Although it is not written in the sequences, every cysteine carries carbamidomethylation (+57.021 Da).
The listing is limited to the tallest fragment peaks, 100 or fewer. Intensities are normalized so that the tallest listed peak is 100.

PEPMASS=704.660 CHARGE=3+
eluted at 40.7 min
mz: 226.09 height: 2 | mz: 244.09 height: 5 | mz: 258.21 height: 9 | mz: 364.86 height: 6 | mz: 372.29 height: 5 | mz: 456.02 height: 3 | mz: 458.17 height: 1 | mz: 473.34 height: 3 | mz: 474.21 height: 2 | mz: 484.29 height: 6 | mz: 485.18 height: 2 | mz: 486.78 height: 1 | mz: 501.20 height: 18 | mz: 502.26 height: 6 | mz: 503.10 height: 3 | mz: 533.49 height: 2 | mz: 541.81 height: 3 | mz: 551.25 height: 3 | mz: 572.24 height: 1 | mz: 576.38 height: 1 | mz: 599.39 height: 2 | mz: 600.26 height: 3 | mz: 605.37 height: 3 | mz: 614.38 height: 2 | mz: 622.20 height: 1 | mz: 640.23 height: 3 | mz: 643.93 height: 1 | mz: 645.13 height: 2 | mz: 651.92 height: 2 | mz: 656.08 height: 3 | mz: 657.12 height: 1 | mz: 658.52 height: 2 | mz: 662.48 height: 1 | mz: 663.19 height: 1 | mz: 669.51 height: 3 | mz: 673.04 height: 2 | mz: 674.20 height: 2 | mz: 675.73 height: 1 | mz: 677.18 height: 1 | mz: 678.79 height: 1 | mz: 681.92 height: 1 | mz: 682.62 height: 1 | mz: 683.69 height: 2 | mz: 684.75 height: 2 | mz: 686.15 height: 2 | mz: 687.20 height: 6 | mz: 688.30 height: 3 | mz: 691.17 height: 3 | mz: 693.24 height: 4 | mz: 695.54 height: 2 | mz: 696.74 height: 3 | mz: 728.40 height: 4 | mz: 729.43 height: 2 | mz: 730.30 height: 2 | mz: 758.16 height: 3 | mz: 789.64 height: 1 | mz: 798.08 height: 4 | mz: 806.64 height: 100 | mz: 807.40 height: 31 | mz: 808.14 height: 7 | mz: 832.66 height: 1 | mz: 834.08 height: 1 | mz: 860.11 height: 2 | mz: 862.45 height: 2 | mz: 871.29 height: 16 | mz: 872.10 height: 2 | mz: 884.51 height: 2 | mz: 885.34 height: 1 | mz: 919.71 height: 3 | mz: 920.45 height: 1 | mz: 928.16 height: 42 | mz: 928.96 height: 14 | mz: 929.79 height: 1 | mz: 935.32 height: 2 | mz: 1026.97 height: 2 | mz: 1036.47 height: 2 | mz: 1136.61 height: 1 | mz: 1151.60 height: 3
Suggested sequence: AWNEPGGNSNNQDPWGGRR
Confidence: 99%
Molecular formula: C88H126N32O30; Bonds covered: 6 of 18; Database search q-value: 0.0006; Residues whose order the peaks leave open: A1-W2, G6-S9, N10-D13, P14-R19
Ion assignments: y6 = 728.40 | y6++ = 364.86 | y10++ = 600.26 | y14++ = 758.16 | y15++ = 806.64 | y16++ = 871.29 | y17++ = 928.16 | b2 = 258.21 | b3 = 372.29 | b4 = 501.20 | b4-NH3 = 484.29 | b4-NH3 13C = 485.18 | b4 13C = 502.26

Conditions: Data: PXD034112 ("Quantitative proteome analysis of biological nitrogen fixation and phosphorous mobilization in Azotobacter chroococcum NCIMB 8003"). Label-free quantitative proteomics of the free-living diazotroph Azotobacter chroococcum grown under nitrogen-fixing (diazotrophic) and/or phosphorus-mobilizing conditions. Cells were sampled at matched growth and consumption rates to compare proteome changes between conditions. The dataset was later reanalysed to test how statistical methods affect functional enrichment. The protease here was trypsin. Recorded with CID fragmentation (instrument: Orbitrap Fusion). Fragments were measured at unit resolution, so match them within 0.5 m/z.